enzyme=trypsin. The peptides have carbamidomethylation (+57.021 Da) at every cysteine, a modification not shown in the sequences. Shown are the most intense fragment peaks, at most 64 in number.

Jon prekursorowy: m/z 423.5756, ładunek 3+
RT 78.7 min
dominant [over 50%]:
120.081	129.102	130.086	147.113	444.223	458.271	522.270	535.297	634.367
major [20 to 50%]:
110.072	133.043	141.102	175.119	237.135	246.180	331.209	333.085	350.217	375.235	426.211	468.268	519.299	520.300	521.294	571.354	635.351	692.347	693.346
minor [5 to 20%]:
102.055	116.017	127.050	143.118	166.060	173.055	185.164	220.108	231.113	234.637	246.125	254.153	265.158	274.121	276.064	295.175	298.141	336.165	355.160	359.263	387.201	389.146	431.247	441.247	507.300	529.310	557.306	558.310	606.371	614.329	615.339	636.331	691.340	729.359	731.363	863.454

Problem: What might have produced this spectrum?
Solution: VHIGQVIM[+15.9949]SIR
Confidence in the match: almost certain, 99%

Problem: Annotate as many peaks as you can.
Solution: immonium H at 110.072 | y1 at 175.119 | b2 at 237.135 | b3 at 350.217 | y3 at 375.235 | y4-CH4SO at 458.271 | a5 at 507.300 | y4 at 522.270 | b5 at 535.297 | y5-CH4SO at 571.354 | a6 at 606.371 | b6 at 634.367 | y5 at 635.351

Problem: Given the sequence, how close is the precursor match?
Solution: The calculated m/z equals 423.5763; accordingly, the error equals -1.7 ppm.

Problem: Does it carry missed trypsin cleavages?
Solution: None.